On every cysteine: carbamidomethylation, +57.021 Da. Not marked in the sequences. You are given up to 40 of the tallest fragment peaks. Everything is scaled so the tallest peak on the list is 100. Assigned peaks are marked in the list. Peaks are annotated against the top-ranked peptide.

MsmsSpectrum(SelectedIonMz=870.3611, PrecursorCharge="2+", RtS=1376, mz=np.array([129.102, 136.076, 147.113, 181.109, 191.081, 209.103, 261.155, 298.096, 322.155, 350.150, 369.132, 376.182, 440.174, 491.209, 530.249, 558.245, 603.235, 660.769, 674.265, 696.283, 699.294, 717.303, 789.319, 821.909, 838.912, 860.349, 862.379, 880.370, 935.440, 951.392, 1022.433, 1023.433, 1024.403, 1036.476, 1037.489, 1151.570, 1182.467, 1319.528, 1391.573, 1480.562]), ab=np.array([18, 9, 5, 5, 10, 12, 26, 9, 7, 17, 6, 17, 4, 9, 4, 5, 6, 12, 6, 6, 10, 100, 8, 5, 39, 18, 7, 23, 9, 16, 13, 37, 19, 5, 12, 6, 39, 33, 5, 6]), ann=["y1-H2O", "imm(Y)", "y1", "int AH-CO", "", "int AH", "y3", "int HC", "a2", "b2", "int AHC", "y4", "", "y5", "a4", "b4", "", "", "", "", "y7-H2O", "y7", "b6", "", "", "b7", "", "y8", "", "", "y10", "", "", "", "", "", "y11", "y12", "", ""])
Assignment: YWAHCAAYPEDDGGK
Conf.: 99%
Alternatives: none
Modifications: only the fixed ones
Molecular formula: C77H102N20O25S
Precursor mass error: +1.8 ppm
Bonds covered: 11 of 14
Protein match: Epoxide hydrolase N-terminal domain-containing protein (SMACR_06535, A0A8S8ZZL2)
Species: Sordaria macrospora
Precursor neutral mass: 1738.708 Da
Stretches of unproven order: Y1-W2, P9-E10

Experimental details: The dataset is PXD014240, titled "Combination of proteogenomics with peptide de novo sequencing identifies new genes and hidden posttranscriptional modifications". Origin (species): Sordaria macrospora. Recorded for this sample: strain: R19027 (wild type); genotype: wild type; genome: PRJNA391581; material: mycelium; time: 7 days; medium: BMM liquid medium; method: trypsin digestion, pH 8. Peptides were produced with trypsin as the protease.